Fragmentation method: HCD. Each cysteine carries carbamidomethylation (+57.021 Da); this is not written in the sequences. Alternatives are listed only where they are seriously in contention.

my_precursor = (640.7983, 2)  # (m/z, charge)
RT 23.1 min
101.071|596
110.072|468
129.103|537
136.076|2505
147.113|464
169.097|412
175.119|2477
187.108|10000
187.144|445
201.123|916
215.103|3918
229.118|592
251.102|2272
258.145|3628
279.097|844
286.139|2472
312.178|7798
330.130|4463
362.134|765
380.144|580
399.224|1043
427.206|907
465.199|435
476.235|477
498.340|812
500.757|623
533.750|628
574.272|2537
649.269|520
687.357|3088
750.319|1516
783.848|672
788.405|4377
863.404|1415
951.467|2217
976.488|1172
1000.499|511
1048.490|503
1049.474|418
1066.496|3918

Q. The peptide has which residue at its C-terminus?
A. Arginine (R)

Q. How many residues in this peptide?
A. A total of 10 residues.

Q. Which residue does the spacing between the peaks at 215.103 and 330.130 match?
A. Subtraction gives 115.027, which matches the residue mass of aspartate (D) (115.027).

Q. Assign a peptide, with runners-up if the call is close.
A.
- DVDYTLFDHR 99%

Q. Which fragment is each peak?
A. {"a2": 187.108, "y2": 312.178, "b3": 330.130, "y6": 788.405, "b2": 215.103, "y8": 1066.496, "y5": 687.357, "y4": 574.272, "imm(Y)": 136.076, "y1": 175.119, "internal DY-CO": 251.102, "y7": 951.467, "y3": 427.206, "internal DY": 279.097, "internal DYT-H2O": 362.134, "y8^2+": 533.750, "internal DYT": 380.144, "y8-H2O": 1048.490, "y7^2+": 476.235, "imm(H)": 110.072, "y8-NH3": 1049.474}

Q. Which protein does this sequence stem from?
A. Ubiquitin-like domain-containing CTD phosphatase 1 (UBLCP1, Q8WVY7), residues 143 to 152.

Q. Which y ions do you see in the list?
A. y1, y2, y3, y4, y5, y6, y7 and y8.